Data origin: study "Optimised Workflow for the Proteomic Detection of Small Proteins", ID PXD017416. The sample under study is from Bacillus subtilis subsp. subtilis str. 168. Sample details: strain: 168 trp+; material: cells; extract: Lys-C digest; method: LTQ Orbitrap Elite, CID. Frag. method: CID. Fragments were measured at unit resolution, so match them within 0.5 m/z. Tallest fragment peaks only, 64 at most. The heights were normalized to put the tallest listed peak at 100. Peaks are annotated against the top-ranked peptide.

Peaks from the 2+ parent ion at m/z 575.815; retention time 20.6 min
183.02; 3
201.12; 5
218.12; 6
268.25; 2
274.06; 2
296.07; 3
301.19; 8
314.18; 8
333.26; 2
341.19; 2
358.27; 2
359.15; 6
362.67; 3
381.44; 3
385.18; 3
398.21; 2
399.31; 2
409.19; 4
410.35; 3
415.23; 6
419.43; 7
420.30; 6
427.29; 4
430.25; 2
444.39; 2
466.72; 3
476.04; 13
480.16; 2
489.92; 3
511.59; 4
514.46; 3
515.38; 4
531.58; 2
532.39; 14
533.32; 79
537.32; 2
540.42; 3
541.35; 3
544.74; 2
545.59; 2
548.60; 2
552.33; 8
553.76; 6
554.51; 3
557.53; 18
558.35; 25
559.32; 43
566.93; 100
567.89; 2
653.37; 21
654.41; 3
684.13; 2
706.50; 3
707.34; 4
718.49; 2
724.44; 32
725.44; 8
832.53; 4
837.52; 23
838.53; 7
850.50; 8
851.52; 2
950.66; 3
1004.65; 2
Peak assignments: 183.02 is b2-H2O | 201.12 is b2 | 301.19 is y3 | 314.18 is b3 | 362.67 is y7++ | 409.19 is b4-H2O | 415.23 is y4 | 419.43 is y8++ | 427.29 is b4 | 476.04 is y9++ | 552.33 is y5 | 566.93 is parent-H2O++ | 653.37 is y6 | 654.41 is y6 13C | 707.34 is y7-NH3 | 718.49 is b7-H2O | 724.44 is y7 | 725.44 is y7 13C | 832.53 is b8-H2O | 837.52 is y8 | 838.53 is y8 13C | 850.50 is b8 | 851.52 is b8 13C | 950.66 is y9
Best candidate: EAIIATHNPGK (prob. 99%)
Calculated monoisotopic mass: 1149.6142 Da
Bond coverage: 7 of 10
Source protein: dITP/XTP pyrophosphatase (ysnA, P94558)
Protein positions: 6-16
Protein's organism: Bacillus subtilis
Precursor neutral mass: 1149.615 Da
Residues whose order the peaks leave open: E1-A2, P9-K11